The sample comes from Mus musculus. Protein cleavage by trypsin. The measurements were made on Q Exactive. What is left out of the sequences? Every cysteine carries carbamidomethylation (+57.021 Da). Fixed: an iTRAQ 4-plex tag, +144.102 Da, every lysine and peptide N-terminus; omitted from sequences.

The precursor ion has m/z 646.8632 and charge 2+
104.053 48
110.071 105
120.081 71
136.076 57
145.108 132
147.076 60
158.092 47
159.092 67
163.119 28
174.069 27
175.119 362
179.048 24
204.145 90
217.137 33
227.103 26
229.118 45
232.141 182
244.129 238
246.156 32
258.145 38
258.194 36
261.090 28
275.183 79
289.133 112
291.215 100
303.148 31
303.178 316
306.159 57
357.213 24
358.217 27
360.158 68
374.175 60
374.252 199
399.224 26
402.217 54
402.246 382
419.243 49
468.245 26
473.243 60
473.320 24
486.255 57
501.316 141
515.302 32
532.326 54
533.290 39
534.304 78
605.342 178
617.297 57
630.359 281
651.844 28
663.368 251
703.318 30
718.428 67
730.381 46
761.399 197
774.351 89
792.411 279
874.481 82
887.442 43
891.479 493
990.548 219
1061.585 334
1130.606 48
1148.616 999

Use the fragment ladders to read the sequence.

Neutral mass 1291.712 Da (precursor m/z 646.8632, 2+).

With water plus a proton (19.018) as the starting point, the y ladder from the C-terminus reads:
y1 175.119: +156.101 = R
y2 306.159: +131.040 = M
y3 419.243: +113.084 = L/I
y4 532.326: +113.083 = L/I
y5 663.368: +131.042 = M
y6 792.411: +129.043 = E
y7 891.479: +99.068 = V
y8 990.548: +99.069 = V
y9 1061.585: +71.037 = A
Delta (MH+ - last y): 231.13 = S with the terminal +144.10

b series | from N-terminus | start H+ (1.007):
b1 232.141: +231.134 = S with the terminal +144.10
b2 303.178: +71.037 = A
b3 402.246: +99.068 = V
b4 501.316: +99.070 = V
b5 630.359: +129.043 = E
b6 761.399: +131.040 = M
b7 874.481: +113.082 = L/I
From the final b ion to the full peptide (MH+, water subtracted): 400.23 = residues left unassigned

Match = SAVVEMLIMR, mass (calc.) = 1291.711 Da. The ladders do not distinguish L from I.

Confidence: secure, 99%
Assignments:
- 891.479: y7
- 402.246: b3
- 175.119: y1
- 1061.585: y9
- 303.178: b2
- 630.359: b5
- 792.411: y6
- 663.368: y5
- 990.548: y8
- 374.252: a3
- 761.399: b6
- 232.141: b1
- 501.316: b4
- 145.108: whole tag
- 289.133: y2-NH3
- 204.145: a1
- 874.481: b7
- 275.183: a2
- 360.158: VEM internal
- 473.243: VEML internal
- 374.175: EML internal
- 306.159: y2
- 402.217: y3-NH3
- 532.326: y4
- 419.243: y3
- 104.053: Imm-M
- 158.092: y1-NH3
- 229.118: VE internal
- 515.302: y4-NH3
- 261.090: EM internal
- 358.217: MLI internal
- 399.224: AVVE internal
- 473.320: a4